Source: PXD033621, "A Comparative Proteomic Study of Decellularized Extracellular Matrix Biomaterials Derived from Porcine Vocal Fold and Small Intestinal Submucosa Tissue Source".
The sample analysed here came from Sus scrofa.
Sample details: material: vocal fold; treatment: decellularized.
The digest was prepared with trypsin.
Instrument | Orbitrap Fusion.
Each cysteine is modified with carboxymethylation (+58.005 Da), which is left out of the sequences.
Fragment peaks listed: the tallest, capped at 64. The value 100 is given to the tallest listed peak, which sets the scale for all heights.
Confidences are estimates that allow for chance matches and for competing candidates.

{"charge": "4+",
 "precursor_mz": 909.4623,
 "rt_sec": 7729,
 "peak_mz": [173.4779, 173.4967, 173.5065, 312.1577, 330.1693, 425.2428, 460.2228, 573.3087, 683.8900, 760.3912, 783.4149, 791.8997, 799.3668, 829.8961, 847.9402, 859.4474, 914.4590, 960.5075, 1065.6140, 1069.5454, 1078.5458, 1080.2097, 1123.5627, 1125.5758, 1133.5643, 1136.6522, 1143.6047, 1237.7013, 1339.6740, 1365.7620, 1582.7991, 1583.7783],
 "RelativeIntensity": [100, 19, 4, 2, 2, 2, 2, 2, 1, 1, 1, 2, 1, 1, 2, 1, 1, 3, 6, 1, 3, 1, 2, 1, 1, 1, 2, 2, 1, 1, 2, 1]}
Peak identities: 1065.6140 [y9]; 1136.6522 [y10 +A]; 1237.7013 [y11 +T]; 1365.7620 [y13 +GA]; 783.4149 [y15++ +AE]; 847.9402 [y16++ +E]; 760.3912 [y22+++]; 914.4590 [b9]; 1339.6740 [b13-NH3]
Peptide call: VAAGVLCELAQDKEAAEAIEAEGATAPLTELLHSR (confidence 60%) or something unlisted (confidence 40%)
Measured neutral mass: 3633.820 Da
Likely co-fragmented peptide: DLTIQPSFQLPFNTYTVQAGEDLK (3+), giving 330.1693 [b3]; 960.5075 [y9]; 1123.5627 [y10]; 1143.6047 [b10]